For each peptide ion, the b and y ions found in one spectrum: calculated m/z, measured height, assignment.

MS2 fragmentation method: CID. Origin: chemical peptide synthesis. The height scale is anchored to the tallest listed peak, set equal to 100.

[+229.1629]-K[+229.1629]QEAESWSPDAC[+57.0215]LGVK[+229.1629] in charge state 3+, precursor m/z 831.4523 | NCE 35
{358.247, 2} [b2++]
{376.276, 25} [y1+]
{422.768, 7} [b3++]
{458.287, 5} [b4++]
{475.344, 8} [y2+]
{522.808, 21} [b5++]
{532.366, 45} [y3+]
{544.802, 15} [y8++]
{566.324, 36} [b6++]
{587.428, 3} [b1+]
{588.318, 6} [y9++]
{645.450, 54} [y4+]
{659.364, 36} [b7++]
{681.358, 3} [y10++]
{702.880, 100} [b8++]
{715.487, 2} [b2+]
{751.406, 2} [b9++]
{789.395, 3} [y12++]
{805.480, 20} [y5+]
{808.920, 72} [b10++]
{844.529, 20} [b3+]
{876.517, 35} [y6+]
{915.566, 8} [b4+]
{924.454, 33} [b12++]
{980.996, 26} [b13++]
{991.544, 8} [y7+]
{1009.506, 21} [b14++]
{1044.609, 9} [b5+]
{1059.041, 19} [b15++]
{1088.597, 68} [y8+]
{1131.641, 11} [b6+]
{1175.629, 25} [y9+]
{1317.720, 9} [b7+]
{1361.708, 4} [y10+]
{1404.752, 15} [b8+]
{1448.740, 4} [y11+]
{1648.820, 1} [y13+]

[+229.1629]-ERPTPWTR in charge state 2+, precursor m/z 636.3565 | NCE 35
{276.167, 4} [y2+]
{357.211, 1} [b4++]
{359.213, 33} [b1+]
{405.737, 3} [b5++]
{457.254, 71} [y7++]
{462.246, 4} [y3+]
{498.777, 21} [b6++]
{515.314, 43} [b2+]
{549.301, 43} [b7++]
{559.299, 40} [y4+]
{612.367, 4} [b3+]
{660.346, 1} [y5+]
{713.414, 19} [b4+]
{757.399, 100} [y6+]
{810.467, 1} [b5+]
{913.500, 13} [y7+]
{996.546, 19} [b6+]
{1097.594, 51} [b7+]

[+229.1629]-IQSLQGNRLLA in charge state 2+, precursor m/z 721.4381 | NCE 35
{293.687, 2} [y5++]
{316.223, 5} [y3+]
{343.254, 3} [b1+]
{386.227, 1} [y7++]
{442.769, 2} [y8++]
{471.313, 27} [b2+]
{472.324, 9} [y4+]
{486.285, 1} [y9++]
{550.315, 9} [y10++]
{558.345, 21} [b3+]
{563.830, 73} [b8++]
{586.367, 4} [y5+]
{620.372, 58} [b9++]
{643.389, 21} [y6+]
{671.429, 25} [b4+]
{676.914, 100} [b10++]
{771.447, 15} [y7+]
{799.488, 32} [b5+]
{856.509, 8} [b6+]
{884.531, 11} [y8+]
{970.552, 9} [b7+]
{971.563, 40} [y9+]
{1126.653, 2} [b8+]

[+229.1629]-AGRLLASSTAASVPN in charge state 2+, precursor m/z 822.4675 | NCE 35
{230.114, 2} [y2+]
{329.182, 2} [y3+]
{514.330, 2} [b3+]
{543.827, 2} [b9++]
{558.288, 2} [y6+]
{579.346, 3} [b10++]
{614.864, 22} [b11++]
{643.857, 11} [y13++]
{658.380, 62} [b12++]
{659.336, 9} [y7+]
{672.367, 9} [y14++]
{707.914, 100} [b13++]
{740.498, 9} [b5+]
{756.441, 30} [b14++]
{811.535, 1} [b6+]
{833.400, 2} [y9+]
{985.599, 2} [b8+]
{1157.684, 2} [b10+]
{1228.721, 5} [b11+]
{1315.753, 3} [b12+]
{1414.822, 32} [b13+]

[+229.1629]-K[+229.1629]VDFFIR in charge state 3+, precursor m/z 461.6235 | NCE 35
{175.119, 10} [y1+]
{294.218, 7} [b1++]
{343.752, 4} [b2++]
{401.265, 100} [b3++]
{435.271, 2} [y3+]
{474.800, 21} [b4++]
{548.334, 74} [b5++]
{582.340, 35} [y4+]
{604.876, 31} [b6++]
{697.367, 3} [y5+]
{796.435, 3} [y6+]
{1095.660, 1} [b5+]

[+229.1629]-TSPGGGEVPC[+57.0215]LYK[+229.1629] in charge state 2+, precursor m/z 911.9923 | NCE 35
{331.218, 11} [b1+]
{376.276, 28} [y1+]
{418.250, 24} [b2+]
{539.339, 32} [y2+]
{572.324, 4} [b4+]
{629.346, 5} [b5+]
{652.423, 18} [y3+]
{686.367, 7} [b6+]
{703.371, 5} [y11++]
{746.887, 4} [y12++]
{812.454, 10} [y4+]
{815.410, 100} [b7+]
{914.478, 7} [b8+]
{1008.575, 24} [y6+]
{1011.531, 2} [b9+]
{1137.618, 5} [y7+]
{1171.562, 6} [b10+]
{1194.639, 8} [y8+]
{1251.661, 6} [y9+]
{1284.646, 9} [b11+]
{1308.682, 5} [y10+]
{1405.735, 39} [y11+]
{1447.709, 10} [b12+]
{1492.767, 12} [y12+]

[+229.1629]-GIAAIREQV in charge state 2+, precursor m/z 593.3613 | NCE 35
{246.145, 2} [y2+]
{287.192, 26} [b1+]
{358.208, 4} [y6++]
{375.187, 2} [y3+]
{400.276, 38} [b2+]
{406.271, 62} [b6++]
{450.269, 3} [y8++]
{471.313, 100} [b3+]
{531.289, 11} [y4+]
{534.822, 52} [b8++]
{542.350, 87} [b4+]
{644.373, 12} [y5+]
{655.434, 76} [b5+]
{715.410, 22} [y6+]
{786.447, 63} [y7+]
{811.535, 4} [b6+]
{899.531, 16} [y8+]
{940.578, 2} [b7+]